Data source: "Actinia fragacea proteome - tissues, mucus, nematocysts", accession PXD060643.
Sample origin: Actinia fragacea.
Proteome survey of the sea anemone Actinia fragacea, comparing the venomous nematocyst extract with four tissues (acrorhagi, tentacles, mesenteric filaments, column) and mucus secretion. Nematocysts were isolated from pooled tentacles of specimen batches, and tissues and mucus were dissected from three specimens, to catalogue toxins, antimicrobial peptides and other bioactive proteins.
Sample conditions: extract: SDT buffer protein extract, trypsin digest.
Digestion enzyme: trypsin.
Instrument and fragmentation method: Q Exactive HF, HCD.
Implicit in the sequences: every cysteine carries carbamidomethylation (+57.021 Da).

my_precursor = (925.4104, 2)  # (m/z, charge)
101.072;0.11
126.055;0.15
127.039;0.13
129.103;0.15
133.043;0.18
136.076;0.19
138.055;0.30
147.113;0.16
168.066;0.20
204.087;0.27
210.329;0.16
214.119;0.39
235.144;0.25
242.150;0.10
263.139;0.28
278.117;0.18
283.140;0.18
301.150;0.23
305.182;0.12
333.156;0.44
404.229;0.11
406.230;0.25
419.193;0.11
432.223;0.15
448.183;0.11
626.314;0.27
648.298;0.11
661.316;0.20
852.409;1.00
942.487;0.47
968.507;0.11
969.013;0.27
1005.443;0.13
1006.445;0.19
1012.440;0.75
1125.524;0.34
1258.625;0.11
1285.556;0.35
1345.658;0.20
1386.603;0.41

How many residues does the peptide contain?
The peptide is 16 residues long.

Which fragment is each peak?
{"129.103": "y1-H2O+", "133.043": "Imm-C(cam)", "136.076": "Imm-Y", "147.113": "y1+", "214.119": "b2+", "283.140": "b3-H2O+", "301.150": "b3+", "305.182": "y3+", "406.230": "y4+", "626.314": "y6+", "852.409": "y8+", "1012.440": "y9+", "1125.524": "y10+", "1285.556": "y11+", "1386.603": "y12+"}

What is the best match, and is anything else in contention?
VNSYTCLCPEGYTGTK - 99%

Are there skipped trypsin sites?
Missed sites: 0.